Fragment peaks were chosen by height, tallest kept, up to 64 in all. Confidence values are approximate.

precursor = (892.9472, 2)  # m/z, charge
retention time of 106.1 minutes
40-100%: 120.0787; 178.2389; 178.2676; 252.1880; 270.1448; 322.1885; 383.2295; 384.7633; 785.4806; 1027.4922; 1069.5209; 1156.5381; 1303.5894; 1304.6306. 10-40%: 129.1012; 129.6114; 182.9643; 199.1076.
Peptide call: TPALVFEYVDNVDFR
Chance of being right: 99%
Elemental formula: C83H121N19O25
Intensity explained: 52%
Bond coverage: 7 of 14
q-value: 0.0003
Observed mass: 1783.880 Da
Order not fixed by the main ion series: T1-P2, Y8-D13, F14-R15
Peaks accounted for: 322.1885 = y(2), 1027.4922 = y(8), 1156.5381 = y(9), 1303.5894 = y(10), 199.1076 = b(2), 270.1448 = b(3), 383.2295 = b(4), 120.0787 = imm F

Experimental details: Sample conditions: organism: Saccharomyces cerevisiae. Cleavage enzyme: trypsin. How were the ions fragmented? By HCD.